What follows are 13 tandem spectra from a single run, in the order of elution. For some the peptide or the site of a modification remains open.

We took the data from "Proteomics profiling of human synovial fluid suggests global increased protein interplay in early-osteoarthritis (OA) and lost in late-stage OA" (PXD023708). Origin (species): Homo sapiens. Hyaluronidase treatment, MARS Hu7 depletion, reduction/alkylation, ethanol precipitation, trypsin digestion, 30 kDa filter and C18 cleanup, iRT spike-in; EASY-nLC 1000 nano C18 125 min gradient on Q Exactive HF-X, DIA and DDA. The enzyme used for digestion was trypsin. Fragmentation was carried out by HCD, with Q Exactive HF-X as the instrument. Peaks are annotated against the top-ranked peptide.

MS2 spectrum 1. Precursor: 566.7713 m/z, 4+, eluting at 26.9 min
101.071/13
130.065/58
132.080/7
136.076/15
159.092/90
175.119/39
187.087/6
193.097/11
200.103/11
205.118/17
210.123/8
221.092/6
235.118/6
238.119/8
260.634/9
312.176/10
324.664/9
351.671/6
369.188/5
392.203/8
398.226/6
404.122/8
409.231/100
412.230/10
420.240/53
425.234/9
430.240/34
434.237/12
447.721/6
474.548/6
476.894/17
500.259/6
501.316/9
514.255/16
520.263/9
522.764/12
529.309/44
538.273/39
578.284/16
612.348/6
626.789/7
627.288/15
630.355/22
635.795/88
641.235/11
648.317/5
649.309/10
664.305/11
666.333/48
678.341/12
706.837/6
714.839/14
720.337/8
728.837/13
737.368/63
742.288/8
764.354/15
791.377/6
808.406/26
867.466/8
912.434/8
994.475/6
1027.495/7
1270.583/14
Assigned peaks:
| m/z | ion |
|---|---|
| 101.07 | imm(Q) |
| 159.09 | imm(W) |
| 175.12 | y1 |
| 200.10 | internal AQ |
| 205.12 | y3^2 |
| 235.12 | internal PH |
| 238.12 | internal GT[Dehydrated]P |
| 260.63 | y4-H2O^2 |
| 312.18 | y2 |
| 324.66 | y5-H2O^2 |
| 369.19 | y6^2 |
| 392.20 | y3-NH3 |
| 404.12 | internal C[Carbamidomethyl]QD |
| 409.23 | y3 |
| 412.23 | b4-H2O |
| 425.23 | b9-H2O^2 |
| 430.24 | b4 |
| 434.24 | b9^2 |
| 501.32 | a5 |
| 514.26 | b10^2 |
| 520.26 | y4-H2O |
| 529.31 | b5 |
| 538.27 | y4 |
| 578.28 | b11^2 |
| 612.35 | b6-H2O |
| 626.79 | b12-H2O^2 |
| 627.29 | b12-NH3^2 |
| 630.36 | b6 |
| 635.80 | b12^2 |
| 648.32 | y5-H2O |
| 649.31 | y5-NH3 |
| 666.33 | y5 |
| 720.34 | y6-NH3 |
| 728.84 | b13^2 |
| 737.37 | y6 |
| 764.35 | b14^2 |
| 791.38 | y7-NH3 |
| 808.41 | y7 |
| 867.47 | b9 |
| 994.48 | y8 |
| 1027.50 | b10 |
| 1270.58 | b12 |
Putative peptide: RATTVTGT[Dehydrated]PC[Carbamidomethyl]QDWAAQEPHR, moderate

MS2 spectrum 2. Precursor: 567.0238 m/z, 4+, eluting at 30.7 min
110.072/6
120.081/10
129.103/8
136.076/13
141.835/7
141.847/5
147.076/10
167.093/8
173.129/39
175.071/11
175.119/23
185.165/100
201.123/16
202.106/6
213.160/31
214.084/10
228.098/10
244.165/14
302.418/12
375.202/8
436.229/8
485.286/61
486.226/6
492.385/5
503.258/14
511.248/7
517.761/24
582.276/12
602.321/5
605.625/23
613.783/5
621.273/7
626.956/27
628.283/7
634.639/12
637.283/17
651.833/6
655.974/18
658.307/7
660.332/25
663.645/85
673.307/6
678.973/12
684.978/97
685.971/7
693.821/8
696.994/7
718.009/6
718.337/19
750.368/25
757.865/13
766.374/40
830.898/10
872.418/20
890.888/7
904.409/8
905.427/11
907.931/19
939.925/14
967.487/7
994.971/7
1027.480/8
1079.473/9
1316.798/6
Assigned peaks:
| m/z | ion |
|---|---|
| 110.07 | imm(H) |
| 120.08 | imm(F) |
| 136.08 | imm(Y) |
| 147.08 | internal SS-CO |
| 175.07 | internal SS |
| 175.12 | y1 |
| 185.17 | a2 |
| 213.16 | b2 |
| 436.23 | y7^2 |
| 511.25 | y12^3 |
| 517.76 | y8^2 |
| 582.28 | y9^2 |
| 626.96 | y15^3 |
| 651.83 | y10-NH3^2 |
| 655.97 | y16^3 |
| 660.33 | y10^2 |
| 684.98 | y17^3 |
| 718.01 | y18^3 |
| 757.87 | y12-NH3^2 |
| 766.37 | y12^2 |
| 830.90 | y13^2 |
| 872.42 | y14-CH4SO^2 |
| 904.41 | y14^2 |
| 907.93 | y15-CH4SO^2 |
| 939.93 | y15^2 |
Putative peptide: IVSSAM[Oxidation]EPDREYH[Carbamidomethyl]FGQAVR, moderate

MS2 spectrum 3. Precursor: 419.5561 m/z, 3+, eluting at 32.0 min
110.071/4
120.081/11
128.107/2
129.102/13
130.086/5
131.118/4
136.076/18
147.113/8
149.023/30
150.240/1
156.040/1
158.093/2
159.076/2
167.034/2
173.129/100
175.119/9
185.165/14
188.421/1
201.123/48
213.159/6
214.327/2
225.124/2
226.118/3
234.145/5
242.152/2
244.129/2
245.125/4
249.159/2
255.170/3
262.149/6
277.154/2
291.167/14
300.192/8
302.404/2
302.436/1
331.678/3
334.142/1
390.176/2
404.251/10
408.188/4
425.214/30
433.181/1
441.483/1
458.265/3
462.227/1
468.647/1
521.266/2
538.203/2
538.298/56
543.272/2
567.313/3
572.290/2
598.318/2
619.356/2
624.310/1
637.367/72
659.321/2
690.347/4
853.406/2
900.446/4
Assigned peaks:
| m/z | ion |
|---|---|
| 120.08 | imm(F) |
| 129.10 | y1-H2O |
| 130.09 | y1-NH3 |
| 136.08 | imm(Y) |
| 147.11 | y1 |
| 201.12 | a2 |
| 234.15 | y2 |
| 291.17 | y3 |
| 334.14 | internal GEF |
| 404.25 | y4 |
| 543.27 | b5 |
| 567.31 | y5 |
| 572.29 | y10^2 |
| 690.35 | b6 |
| 853.41 | b7 |
| 900.45 | y8 |
Putative peptide: LDKGEFYIGSK, very high

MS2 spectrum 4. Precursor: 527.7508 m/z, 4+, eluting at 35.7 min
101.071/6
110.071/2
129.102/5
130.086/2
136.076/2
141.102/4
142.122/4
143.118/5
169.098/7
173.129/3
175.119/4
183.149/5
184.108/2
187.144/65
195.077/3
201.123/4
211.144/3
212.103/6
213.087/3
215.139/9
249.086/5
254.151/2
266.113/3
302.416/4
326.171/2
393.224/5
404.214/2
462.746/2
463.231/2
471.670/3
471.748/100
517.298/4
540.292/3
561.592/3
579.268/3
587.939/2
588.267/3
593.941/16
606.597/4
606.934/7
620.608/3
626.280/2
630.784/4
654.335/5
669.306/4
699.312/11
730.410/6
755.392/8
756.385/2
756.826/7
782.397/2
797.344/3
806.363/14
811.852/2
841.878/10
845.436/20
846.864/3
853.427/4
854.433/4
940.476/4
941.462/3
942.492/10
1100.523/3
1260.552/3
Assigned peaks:
| m/z | ion |
|---|---|
| 110.07 | imm(H) |
| 175.12 | y1 |
| 187.14 | a2 |
| 215.14 | b2 |
| 393.22 | y3 |
| 540.29 | y4 |
| 561.59 | y13^3 |
| 593.94 | y14^3 |
| 630.78 | y9^2 |
| 654.34 | y5 |
| 699.31 | y10^2 |
| 756.83 | y11^2 |
| 806.36 | y12^2 |
| 841.88 | y13^2 |
| 1100.52 | y8 |
| 1260.55 | y9 |
Putative peptide: TINPAVDHC[Carbamidomethyl]C[Carbamidomethyl]K[Carbamidomethyl]TNFAFR, moderate

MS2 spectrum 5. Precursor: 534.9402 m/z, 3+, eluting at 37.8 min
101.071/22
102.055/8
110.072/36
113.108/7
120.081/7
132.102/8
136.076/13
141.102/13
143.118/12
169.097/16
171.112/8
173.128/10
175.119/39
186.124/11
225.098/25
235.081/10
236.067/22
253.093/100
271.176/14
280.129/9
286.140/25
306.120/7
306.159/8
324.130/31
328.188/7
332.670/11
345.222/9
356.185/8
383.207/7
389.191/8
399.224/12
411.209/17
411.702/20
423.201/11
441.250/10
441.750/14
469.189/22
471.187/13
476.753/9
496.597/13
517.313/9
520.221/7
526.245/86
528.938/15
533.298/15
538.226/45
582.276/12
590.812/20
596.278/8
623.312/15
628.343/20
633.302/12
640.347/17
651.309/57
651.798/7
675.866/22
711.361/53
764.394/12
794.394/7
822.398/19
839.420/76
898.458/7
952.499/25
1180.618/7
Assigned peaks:
| m/z | ion |
|---|---|
| 101.07 | imm(Q) |
| 110.07 | imm(H) |
| 136.08 | imm(Y) |
| 143.12 | internal AV-CO |
| 171.11 | internal AV |
| 175.12 | y1 |
| 225.10 | a2 |
| 235.08 | b2-H2O |
| 253.09 | b2 |
| 286.14 | internal AVD |
| 306.12 | b3-H2O |
| 306.16 | y2 |
| 324.13 | b3 |
| 328.19 | internal VDL |
| 356.19 | y5^2 |
| 399.22 | internal AVDL |
| 411.70 | y6-NH3^2 |
| 423.20 | b4 |
| 476.75 | y7^2 |
| 496.60 | y12^3 |
| 520.22 | b5-H2O |
| 526.25 | y4 |
| 528.94 | precursor-H2O^3 |
| 533.30 | y8^2 |
| 538.23 | b5 |
| 590.81 | y9^2 |
| 623.31 | a6 |
| 633.30 | b6-H2O |
| 640.35 | y10^2 |
| 651.31 | b6 |
| 675.87 | y11^2 |
| 711.36 | y5 |
| 764.39 | b7 |
| 822.40 | y6-NH3 |
| 839.42 | y6 |
| 952.50 | y7 |
| 1180.62 | y9 |
Putative peptide: DHAVDLIQK[Carbamidomethyl]GYMR, moderate

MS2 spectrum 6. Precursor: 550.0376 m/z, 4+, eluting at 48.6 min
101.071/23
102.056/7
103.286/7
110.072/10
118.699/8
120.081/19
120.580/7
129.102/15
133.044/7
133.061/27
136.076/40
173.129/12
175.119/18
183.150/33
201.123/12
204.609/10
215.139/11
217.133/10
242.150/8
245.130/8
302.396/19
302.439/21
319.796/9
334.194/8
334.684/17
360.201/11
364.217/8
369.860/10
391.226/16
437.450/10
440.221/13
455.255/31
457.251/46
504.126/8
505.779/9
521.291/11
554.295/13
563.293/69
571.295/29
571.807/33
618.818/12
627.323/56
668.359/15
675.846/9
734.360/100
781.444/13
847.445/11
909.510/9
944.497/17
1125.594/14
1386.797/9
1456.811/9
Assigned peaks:
| m/z | ion |
|---|---|
| 101.07 | imm(Q) |
| 110.07 | imm(H) |
| 120.08 | imm(F) |
| 136.08 | imm(Y) |
| 175.12 | y1 |
| 204.61 | b3^2 |
| 242.15 | internal LQ |
| 334.68 | b5^2 |
| 360.20 | y3 |
| 391.23 | b6^2 |
| 440.22 | y4-NH3 |
| 455.26 | b7^2 |
| 457.25 | y4 |
| 505.78 | b8^2 |
| 521.29 | b4 |
| 554.30 | b9-H2O^2 |
| 563.29 | b9^2 |
| 571.30 | y5 |
| 618.82 | b10-NH3^2 |
| 627.32 | b10^2 |
| 668.36 | b5 |
| 675.85 | b11^2 |
| 734.36 | y6 |
| 781.44 | b6 |
| 847.45 | y7 |
| 909.51 | b7 |
| 944.50 | y8 |
| 1125.59 | b9 |
Putative peptide: RGH[Carbamidomethyl]LFLQTDQPIYNPGQR, moderate

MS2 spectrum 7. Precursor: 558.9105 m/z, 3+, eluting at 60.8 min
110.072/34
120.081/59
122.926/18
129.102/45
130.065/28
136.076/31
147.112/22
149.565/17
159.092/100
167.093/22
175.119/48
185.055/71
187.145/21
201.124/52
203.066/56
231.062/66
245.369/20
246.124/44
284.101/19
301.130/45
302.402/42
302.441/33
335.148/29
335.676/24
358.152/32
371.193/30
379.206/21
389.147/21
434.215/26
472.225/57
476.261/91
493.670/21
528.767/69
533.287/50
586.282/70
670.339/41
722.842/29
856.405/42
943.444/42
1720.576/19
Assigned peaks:
| m/z | ion |
|---|---|
| 110.07 | imm(H) |
| 159.09 | imm(W) |
| 175.12 | y1 |
| 201.12 | internal LS |
| 203.07 | a2 |
| 231.06 | b2 |
| 335.15 | y2 |
| 335.68 | y5^2 |
| 371.19 | y6^2 |
| 389.15 | internal DSW |
| 434.22 | y3 |
| 472.23 | y8^2 |
| 528.77 | y9^2 |
| 533.29 | y4 |
| 586.28 | y10^2 |
| 670.34 | y5 |
| 722.84 | y12^2 |
| 856.41 | y7 |
| 943.44 | y8 |
Putative peptide: DDSWDLSDAHVVC[Carbamidomethyl]R, very high

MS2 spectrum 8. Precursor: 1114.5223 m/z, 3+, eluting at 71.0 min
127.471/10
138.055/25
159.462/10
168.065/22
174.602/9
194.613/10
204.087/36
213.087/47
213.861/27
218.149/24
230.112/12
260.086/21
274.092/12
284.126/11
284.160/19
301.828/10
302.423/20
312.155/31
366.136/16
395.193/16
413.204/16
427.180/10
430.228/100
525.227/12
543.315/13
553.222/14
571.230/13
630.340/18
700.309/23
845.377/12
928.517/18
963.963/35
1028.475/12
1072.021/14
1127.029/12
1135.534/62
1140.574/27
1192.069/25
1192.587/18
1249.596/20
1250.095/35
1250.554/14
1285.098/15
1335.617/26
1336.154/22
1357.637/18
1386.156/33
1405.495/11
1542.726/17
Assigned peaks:
| m/z | ion |
|---|---|
| 213.09 | internal PD |
| 218.15 | y2 |
| 260.09 | b3 |
| 312.16 | internal PDV |
| 413.20 | y4-NH3 |
| 430.23 | y4 |
| 543.32 | y5 |
| 553.22 | b6-H2O |
| 571.23 | b6 |
| 630.34 | y6 |
| 928.52 | y9 |
| 963.96 | y18^2 |
| 1127.03 | y22-NH3^2 |
| 1135.53 | y22^2 |
| 1140.57 | y11 |
| 1192.07 | y23^2 |
| 1249.60 | y24^2 |
| 1250.10 | y24^2 13C |
| 1285.10 | y25^2 |
| 1335.62 | y26^2 |
| 1357.64 | y13 |
| 1386.16 | y27^2 |
Putative peptide: DGSPDVTTADIGANTPDATK[Carbamidomethyl]GC[Carbamidomethyl]PDVQASLPDAK, low

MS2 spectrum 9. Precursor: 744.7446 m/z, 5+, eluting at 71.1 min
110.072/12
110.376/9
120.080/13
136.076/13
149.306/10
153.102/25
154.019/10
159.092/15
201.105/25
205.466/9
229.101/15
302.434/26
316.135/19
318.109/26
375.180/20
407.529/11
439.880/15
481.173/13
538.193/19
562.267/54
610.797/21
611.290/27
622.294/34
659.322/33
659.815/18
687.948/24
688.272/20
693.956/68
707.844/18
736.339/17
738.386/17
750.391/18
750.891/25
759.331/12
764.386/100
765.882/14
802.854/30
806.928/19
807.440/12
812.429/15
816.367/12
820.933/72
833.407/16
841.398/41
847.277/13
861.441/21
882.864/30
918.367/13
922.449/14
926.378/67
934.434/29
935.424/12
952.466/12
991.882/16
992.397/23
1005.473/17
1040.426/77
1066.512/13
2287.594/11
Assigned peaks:
| m/z | ion |
|---|---|
| 110.07 | imm(H) |
| 120.08 | imm(F) |
| 201.11 | internal PM-CO |
| 229.10 | internal PM |
| 316.14 | b6^2 |
| 375.18 | b11^3 |
| 407.53 | b12^3 |
| 439.88 | b13^3 |
| 562.27 | b11^2 |
| 610.80 | b12^2 |
| 611.29 | y6-H2O |
| 659.32 | b13^2 |
| 693.96 | y19^3 |
| 707.84 | b14^2 |
| 759.33 | y14^2 |
| 764.39 | b15^2 |
| 802.85 | y15^2 |
| 812.43 | b16-NH3^2 |
| 816.37 | y8-NH3 |
| 820.93 | b16^2 |
| 833.41 | y8 |
| 841.40 | b8 |
| 882.86 | y16^2 |
| 926.38 | y17^2 |
| 934.43 | y9 |
| 991.88 | y18^2 |
| 1005.47 | y10 |
| 1040.43 | y19^2 |
| 1066.51 | b10 |
Putative peptide: DHSHGPPLPQGPPPLLPMSC[Carbamidomethyl]SSC[Carbamidomethyl]QHATFGTN[Ammonia-loss]GAQR, low or DHSHGPPLPQGPPPLLPMSC[Carbamidomethyl]SSC[Carbamidomethyl]QHATFGTNGAQ[Ammonia-loss]R, very low
Same sequence; the site is what is uncertain.

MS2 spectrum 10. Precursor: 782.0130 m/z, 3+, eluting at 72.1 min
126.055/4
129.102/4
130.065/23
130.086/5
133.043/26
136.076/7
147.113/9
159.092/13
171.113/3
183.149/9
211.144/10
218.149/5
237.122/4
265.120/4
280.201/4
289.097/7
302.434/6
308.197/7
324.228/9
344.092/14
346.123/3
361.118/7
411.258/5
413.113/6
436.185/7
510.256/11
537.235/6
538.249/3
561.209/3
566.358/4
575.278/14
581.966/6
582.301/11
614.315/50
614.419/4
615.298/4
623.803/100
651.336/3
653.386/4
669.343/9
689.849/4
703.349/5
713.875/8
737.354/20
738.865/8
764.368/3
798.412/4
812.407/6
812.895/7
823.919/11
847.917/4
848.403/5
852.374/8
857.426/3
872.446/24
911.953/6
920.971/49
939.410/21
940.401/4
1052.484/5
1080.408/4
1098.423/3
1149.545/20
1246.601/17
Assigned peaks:
| m/z | ion |
|---|---|
| 129.10 | y1-H2O |
| 130.09 | y1-NH3 |
| 133.04 | imm(C(cam)) |
| 136.08 | imm(Y) |
| 147.11 | y1 |
| 159.09 | imm(W) |
| 237.12 | a2 |
| 265.12 | b2 |
| 308.20 | internal PPI |
| 436.19 | y3 |
| 510.26 | internal PPISN[Deamidated] |
| 537.24 | y4 |
| 575.28 | y10^2 |
| 615.30 | y11-NH3^2 |
| 623.80 | y11^2 |
| 737.35 | y6 |
| 852.37 | y7 |
| 939.41 | y8 |
| 1052.48 | y9 |
| 1080.41 | b9-H2O |
| 1098.42 | b9 |
| 1149.55 | y10 |
| 1246.60 | y11 |
Putative peptide: YTC[Carbamidomethyl]QGNSWTPPISN[Deamidated]SLTC[Carbamidomethyl]EK, very high

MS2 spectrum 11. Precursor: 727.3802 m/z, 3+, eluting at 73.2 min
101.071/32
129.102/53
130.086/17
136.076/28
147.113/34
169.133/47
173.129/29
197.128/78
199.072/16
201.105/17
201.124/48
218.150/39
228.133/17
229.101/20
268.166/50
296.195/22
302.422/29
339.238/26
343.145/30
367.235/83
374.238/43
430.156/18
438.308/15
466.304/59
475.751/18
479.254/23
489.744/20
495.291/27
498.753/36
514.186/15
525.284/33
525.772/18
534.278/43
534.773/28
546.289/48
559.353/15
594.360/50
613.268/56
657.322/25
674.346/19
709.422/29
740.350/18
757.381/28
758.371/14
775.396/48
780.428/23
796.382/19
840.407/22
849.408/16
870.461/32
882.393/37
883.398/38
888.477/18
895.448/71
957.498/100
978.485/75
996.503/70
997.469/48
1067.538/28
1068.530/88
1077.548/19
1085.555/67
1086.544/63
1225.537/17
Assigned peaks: nothing assigned
Putative peptide: no reliable match

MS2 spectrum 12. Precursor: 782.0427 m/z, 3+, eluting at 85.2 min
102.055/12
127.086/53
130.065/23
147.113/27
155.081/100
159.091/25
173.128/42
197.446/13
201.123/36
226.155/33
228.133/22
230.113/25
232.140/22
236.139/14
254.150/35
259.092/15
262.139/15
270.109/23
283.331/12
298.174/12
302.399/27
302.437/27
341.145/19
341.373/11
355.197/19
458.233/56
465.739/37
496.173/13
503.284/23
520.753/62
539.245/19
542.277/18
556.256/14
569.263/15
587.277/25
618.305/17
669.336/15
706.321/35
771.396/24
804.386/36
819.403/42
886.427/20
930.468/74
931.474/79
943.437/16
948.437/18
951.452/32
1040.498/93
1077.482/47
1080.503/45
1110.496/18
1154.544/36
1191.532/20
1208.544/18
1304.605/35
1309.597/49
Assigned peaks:
| m/z | ion |
|---|---|
| 102.06 | a1 |
| 232.14 | y2 |
| 270.11 | internal GDP |
| 341.15 | internal PGDA |
| 458.23 | y4 |
| 496.17 | b4 |
| 520.75 | y10^2 |
| 539.25 | b9^2 |
| 569.26 | y5-H2O |
| 587.28 | y5 |
| 706.32 | b6 |
| 771.40 | y7 |
| 819.40 | b7 |
| 886.43 | y8 |
| 943.44 | y9 |
| 948.44 | b8 |
| 1040.50 | y10 |
| 1077.48 | b9 |
| 1154.54 | y11 |
| 1304.61 | b11 |
Putative peptide: EH[Carbamidomethyl]GDPLIEELNPGDALEPEGR, low or E[Carbamidomethyl]HGDPLIEELNPGDALEPEGR, very low or EHGD[Carbamidomethyl]PLIEELNPGDALEPEGR, very low
Same sequence; the site is what is uncertain.

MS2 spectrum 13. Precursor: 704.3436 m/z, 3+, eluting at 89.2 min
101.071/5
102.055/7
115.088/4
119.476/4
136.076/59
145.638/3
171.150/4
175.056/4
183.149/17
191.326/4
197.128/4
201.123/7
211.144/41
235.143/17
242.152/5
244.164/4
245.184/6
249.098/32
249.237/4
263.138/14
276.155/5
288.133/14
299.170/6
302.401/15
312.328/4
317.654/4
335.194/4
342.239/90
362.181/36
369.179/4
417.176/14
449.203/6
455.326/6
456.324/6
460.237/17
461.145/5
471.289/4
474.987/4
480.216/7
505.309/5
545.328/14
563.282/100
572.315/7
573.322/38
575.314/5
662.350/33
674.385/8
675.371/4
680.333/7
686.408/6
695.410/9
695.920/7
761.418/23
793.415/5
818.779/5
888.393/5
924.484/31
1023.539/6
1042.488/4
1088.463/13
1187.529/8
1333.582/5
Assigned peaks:
| m/z | ion |
|---|---|
| 101.07 | imm(Q) |
| 102.06 | imm(E) |
| 136.08 | imm(Y) |
| 276.16 | y2 |
| 299.17 | b3 |
| 369.18 | b4-NH3 |
| 417.18 | internal PW[Trp->Kynurenin]E |
| 449.20 | y3-NH3 |
| 461.15 | internal DC[Carbamidomethyl]NA |
| 563.28 | y4 |
| 662.35 | y5 |
| 761.42 | y6 |
| 888.39 | b8 |
| 924.48 | y7 |
| 1023.54 | y8 |
| 1088.46 | b10 |
| 1187.53 | b11 |
| 1333.58 | b12-NH3 |
Putative peptide: LGQSLDC[Carbamidomethyl]NAEVYVVPW[Trp->Kynurenin]EK, low